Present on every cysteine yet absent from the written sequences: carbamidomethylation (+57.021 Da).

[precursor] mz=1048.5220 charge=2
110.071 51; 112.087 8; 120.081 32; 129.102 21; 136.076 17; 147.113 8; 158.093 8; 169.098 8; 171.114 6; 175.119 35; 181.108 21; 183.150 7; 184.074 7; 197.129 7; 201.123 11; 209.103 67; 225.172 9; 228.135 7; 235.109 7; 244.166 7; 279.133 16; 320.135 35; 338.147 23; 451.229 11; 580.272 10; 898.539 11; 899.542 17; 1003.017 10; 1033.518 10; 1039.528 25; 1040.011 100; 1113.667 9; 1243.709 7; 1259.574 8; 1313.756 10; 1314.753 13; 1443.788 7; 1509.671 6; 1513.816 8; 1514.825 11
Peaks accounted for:
112.09 R-NH3 immonium
120.08 F immonium
136.08 Y immonium
158.09 y1-NH3+
175.12 y1+
1039.53 precursor-H2O++
1040.01 precursor-NH3++
1259.57 y12+
1509.67 y14+
Possible sequences: {"RIGLFSYGSGLAASFCSFR": "60%", "something else": "40%"}
Precursor neutral mass: 2095.029 Da

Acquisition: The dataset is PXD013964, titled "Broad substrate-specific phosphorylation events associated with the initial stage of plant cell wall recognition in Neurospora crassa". The material is from Neurospora crassa. Recorded for this sample: strain: FGSC 2489; genotype: wild type; medium: Vogel's salts, pre-grown on 2% sucrose; treatment: glucomannodextrins; dose: 2 mM; time: 2 minute. Enzymatic digestion was performed using trypsin. Mass spectrometer used: Q Exactive.